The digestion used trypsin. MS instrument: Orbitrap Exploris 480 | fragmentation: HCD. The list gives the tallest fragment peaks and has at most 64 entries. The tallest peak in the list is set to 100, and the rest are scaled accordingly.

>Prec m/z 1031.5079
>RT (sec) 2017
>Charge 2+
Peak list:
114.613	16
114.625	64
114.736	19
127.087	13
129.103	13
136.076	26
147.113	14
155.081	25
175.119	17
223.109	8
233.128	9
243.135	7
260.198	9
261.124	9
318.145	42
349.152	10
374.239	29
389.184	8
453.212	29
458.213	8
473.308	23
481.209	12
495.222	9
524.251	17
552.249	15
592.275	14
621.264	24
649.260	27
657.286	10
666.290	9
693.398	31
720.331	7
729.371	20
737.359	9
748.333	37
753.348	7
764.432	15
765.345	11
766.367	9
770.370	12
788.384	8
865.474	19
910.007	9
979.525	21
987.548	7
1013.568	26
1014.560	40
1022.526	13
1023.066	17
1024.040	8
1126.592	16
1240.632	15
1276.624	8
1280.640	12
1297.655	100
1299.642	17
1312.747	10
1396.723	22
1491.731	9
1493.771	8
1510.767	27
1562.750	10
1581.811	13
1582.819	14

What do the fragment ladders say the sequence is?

The precursor sits at m/z 1031.5079 with charge 2+, so the neutral mass is 2061.001 Da.

y ladder (C-terminus first), start = water + proton (19.018):
y1 147.113: +128.095 = K
y2 260.198: +113.085 = L/I
y3 374.239: +114.041 = N
y4 473.308: +99.069 = V
y6 693.398: +220.090 = a gap, perhaps G + Y
y7 764.432: +71.034 = A
y8 865.474: +101.042 = T
y9 979.525: +114.051 = N
y10 1126.592: +147.067 = F
y11 1240.632: +114.040 = N
y12 1297.655: +57.023 = G
y13 1396.723: +99.068 = V
y14 1510.767: +114.044 = N
y15 1581.811: +71.044 = A
Step from the last y ion to MH+: 480.20 = a stretch of undetermined residues

Beginning at a proton (1.007), read the b ions from the N-terminus:
b2 155.081: +154.074 = a gap, perhaps G + P
b3 318.145: +163.064 = Y
b4 481.209: +163.064 = Y
b5 552.249: +71.040 = A
b6 666.290: +114.041 = N

So far the sequence reads [154.074]YYANVGNFNTA[220.090]VNLK, with masses in place of the unread parts. I and L are not distinguished.

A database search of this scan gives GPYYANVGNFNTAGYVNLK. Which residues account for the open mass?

154.074 Da is GP, whose residues add up to 154.074.
220.090 Da is GY, whose residues add up to 220.085.
The whole peptide comes to 2060.996 Da, against 2061.001 measured.

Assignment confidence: confident
Annotation: 127.09 -> a2; 129.10 -> y1-H2O; 136.08 -> imm. Y; 147.11 -> y1; 155.08 -> b2; 233.13 -> int. PY-CO; 260.20 -> y2; 261.12 -> int. PY; 318.15 -> b3; 349.15 -> int. YAN; 374.24 -> y3; 453.21 -> a4; 473.31 -> y4; 481.21 -> b4; 495.22 -> int. PYYA; 524.25 -> a5; 552.25 -> b5; 649.26 -> b6-NH3; 666.29 -> b6; 693.40 -> y6; 748.33 -> b7-NH3; 764.43 -> y7; 865.47 -> y8; 979.53 -> y9; 1126.59 -> y10; 1240.63 -> y11; 1280.64 -> y12-NH3; 1297.66 -> y12; 1396.72 -> y13; 1510.77 -> y14; 1581.81 -> y15; 1582.82 -> y15 iso1